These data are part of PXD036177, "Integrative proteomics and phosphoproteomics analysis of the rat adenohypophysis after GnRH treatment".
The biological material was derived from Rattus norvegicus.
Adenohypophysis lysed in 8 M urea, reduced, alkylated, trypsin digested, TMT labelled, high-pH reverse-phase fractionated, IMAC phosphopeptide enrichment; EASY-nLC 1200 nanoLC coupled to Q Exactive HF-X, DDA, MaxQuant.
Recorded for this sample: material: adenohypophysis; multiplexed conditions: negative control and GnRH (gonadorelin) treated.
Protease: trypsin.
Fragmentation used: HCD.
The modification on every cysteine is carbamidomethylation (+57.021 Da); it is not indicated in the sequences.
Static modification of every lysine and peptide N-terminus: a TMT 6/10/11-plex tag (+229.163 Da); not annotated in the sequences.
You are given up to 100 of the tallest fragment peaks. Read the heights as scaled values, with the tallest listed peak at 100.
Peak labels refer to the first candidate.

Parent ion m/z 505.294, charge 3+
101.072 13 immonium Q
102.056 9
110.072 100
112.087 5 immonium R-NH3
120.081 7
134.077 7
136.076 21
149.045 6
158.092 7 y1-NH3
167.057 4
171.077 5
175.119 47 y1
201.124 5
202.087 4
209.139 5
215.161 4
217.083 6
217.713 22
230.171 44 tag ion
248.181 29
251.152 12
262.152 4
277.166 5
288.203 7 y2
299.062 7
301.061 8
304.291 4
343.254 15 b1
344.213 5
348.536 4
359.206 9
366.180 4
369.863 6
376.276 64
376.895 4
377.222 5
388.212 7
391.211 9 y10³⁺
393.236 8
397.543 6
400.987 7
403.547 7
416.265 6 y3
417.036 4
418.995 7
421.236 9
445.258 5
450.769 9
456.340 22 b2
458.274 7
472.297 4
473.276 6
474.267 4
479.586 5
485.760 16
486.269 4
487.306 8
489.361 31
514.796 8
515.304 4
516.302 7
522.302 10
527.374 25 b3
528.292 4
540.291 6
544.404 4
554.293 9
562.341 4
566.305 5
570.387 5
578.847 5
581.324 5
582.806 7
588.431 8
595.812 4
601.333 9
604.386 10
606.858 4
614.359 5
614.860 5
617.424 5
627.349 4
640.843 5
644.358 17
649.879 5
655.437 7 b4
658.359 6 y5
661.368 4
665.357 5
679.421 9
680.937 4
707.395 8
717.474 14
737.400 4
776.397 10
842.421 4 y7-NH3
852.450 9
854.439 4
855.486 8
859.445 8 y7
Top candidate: ILAQSNNQQLR
P(correct): 99%
Alternative assignments: nothing close
Mods: only the fixed ones
Molecular formula: C61[13C]4H113N20[15N]O20
Theoretical neutral mass: 1512.8575 Da
Cleavages seen: 8 of 10
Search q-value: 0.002
Protein match: Nuclear receptor coactivator 6 (Ncoa6, G3V8C9)
Position in protein: 110-120
Organism: Rattus norvegicus
Measured neutral mass: 1512.860 Da
Order not shown by the fragments: S5-N6, N7-Q8